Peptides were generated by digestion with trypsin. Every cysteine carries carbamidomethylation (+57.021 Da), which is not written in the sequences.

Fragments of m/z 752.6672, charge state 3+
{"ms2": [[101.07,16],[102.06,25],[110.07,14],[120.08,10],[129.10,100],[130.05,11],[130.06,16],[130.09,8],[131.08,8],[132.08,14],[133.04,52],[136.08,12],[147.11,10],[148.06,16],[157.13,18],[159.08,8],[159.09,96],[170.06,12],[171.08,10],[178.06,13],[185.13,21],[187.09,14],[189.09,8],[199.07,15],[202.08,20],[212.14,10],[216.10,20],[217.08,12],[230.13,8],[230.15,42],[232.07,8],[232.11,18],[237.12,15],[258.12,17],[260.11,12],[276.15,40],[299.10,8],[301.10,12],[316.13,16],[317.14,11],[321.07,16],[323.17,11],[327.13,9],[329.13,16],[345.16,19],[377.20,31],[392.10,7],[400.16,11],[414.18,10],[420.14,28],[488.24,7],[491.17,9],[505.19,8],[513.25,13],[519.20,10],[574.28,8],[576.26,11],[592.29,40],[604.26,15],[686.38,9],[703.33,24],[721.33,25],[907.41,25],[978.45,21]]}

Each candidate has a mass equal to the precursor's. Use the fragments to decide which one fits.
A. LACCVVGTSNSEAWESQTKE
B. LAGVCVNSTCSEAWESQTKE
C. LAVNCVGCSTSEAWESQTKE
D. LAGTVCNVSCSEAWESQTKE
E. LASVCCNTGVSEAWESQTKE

Answer: A
The b and y ions that match come to 12 for A, 8 for B, 8 for C, 8 for D and 8 for E.

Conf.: 0.99
Matched peaks: {"Imm-Q": 101.07, "Imm-E": 102.06, "y1-H2O": 130.05, "Imm-C(cam)": 133.04, "y1": 148.06, "a2": 157.13, "Imm-W": 159.09, "b2": 185.13, "y2": 276.15, "int(SQT)": 317.14, "b3": 345.16, "y3": 377.20, "int(ACC)": 392.10, "int(CCV)": 420.14, "y4-NH3": 488.24, "int(ACCV)": 491.17, "b4": 505.19, "int(CCVV)": 519.20, "y5-H2O": 574.28, "a5": 576.26, "y5": 592.29, "b5": 604.26, "b6": 703.33, "y6": 721.33, "y7": 907.41, "y8": 978.45}